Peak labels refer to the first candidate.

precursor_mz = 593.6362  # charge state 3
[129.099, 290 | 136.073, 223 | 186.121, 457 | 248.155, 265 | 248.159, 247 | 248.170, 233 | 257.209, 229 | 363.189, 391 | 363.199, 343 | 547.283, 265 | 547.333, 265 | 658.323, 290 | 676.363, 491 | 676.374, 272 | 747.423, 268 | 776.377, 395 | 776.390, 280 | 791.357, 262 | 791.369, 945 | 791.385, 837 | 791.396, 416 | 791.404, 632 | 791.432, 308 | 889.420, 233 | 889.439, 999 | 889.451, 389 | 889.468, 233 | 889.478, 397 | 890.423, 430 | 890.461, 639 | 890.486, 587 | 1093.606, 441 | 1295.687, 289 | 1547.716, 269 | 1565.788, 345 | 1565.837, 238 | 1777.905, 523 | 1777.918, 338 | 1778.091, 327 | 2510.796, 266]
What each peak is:
248.159 → y2
363.189 → y3
547.333 → y5
676.363 → y6
791.385 → y7
890.461 → y8
1565.788 → y14
776.377 → b7
889.439 → b8
658.323 → y6-H2O
1547.716 → y14-H2O
186.121 → a2
Suggested sequence: NVEKM[Oxidation]TGLVDEAIDTK (prob. 90%)
PTMs: oxidation on M5
Molecular formula: C74H127N19O29S
Theoretical neutral mass: 1777.8768 Da
Precursor neutral mass: 1777.887 Da
Stretches of unproven order: N1-V2, E3-G7, A12-I13, T15-K16

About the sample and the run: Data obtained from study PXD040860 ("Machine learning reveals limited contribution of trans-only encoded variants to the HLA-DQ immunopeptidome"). The specimen is from Homo sapiens. Conditions of this sample: run type: fraction series; strain: IHW09063; material: HLA-homozygous B lymphoblastoid cells; medium: RPMI with 15% fetal bovine serum and sodium pyruvate; extract: HLA-DQ-bound peptides (SPVL3 antibody affinity eluate); fraction: RP-HPLC fraction 22. No protease was used to prepare these peptides. Note that the instrument was TripleTOF 5600.